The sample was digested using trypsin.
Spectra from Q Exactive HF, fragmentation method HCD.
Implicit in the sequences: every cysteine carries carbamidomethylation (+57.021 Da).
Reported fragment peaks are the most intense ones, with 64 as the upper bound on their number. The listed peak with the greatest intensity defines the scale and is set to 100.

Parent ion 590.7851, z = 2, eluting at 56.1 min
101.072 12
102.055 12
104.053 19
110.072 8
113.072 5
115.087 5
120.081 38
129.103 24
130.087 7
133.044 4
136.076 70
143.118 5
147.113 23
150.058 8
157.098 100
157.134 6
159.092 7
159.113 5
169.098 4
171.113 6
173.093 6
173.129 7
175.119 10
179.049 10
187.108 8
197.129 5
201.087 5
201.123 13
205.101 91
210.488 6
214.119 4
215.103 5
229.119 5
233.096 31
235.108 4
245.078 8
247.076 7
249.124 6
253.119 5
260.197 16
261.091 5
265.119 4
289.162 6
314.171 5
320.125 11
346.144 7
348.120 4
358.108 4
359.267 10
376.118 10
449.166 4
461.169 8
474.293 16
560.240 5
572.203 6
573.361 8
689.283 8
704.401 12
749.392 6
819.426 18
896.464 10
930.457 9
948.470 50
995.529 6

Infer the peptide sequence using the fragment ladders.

The 2+ precursor ion, m/z 590.7851, has neutral mass 1179.556 Da.

y ladder (C-terminus first), start = water + proton (19.018):
y1 147.113: +128.095 = K
y2 260.197: +113.084 = L/I
y3 359.267: +99.070 = V
y4 474.293: +115.026 = D
y5 573.361: +99.068 = V
y6 704.401: +131.040 = M
y7 819.426: +115.025 = D
y8 948.470: +129.044 = E
From the end of the y ladder to the whole peptide (MH+): 232.09 = possibly M + T

From these steps alone: [232.09]EDMVDVLK. Leu and Ile weigh the same, so both are written L.

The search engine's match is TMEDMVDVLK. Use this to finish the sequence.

TM accounts for the 232.09 gap (calc. 232.088).
Peptide mass: 1179.552 Da (calculated).

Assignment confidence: 99%
Peaks accounted for:
147.113,y1
260.197,y2
359.267,y3
474.293,y4
573.361,y5
704.401,y6
819.426,y7
948.470,y8
233.096,b2
129.103,y1-H2O
130.087,y1-NH3
930.457,y8-H2O
205.101,a2
314.171,internal-VDV
346.144,internal-DMV
358.108,internal-MED-H2O
376.118,internal-MED
461.169,internal-DMVD
102.055,imm. E
104.053,imm. M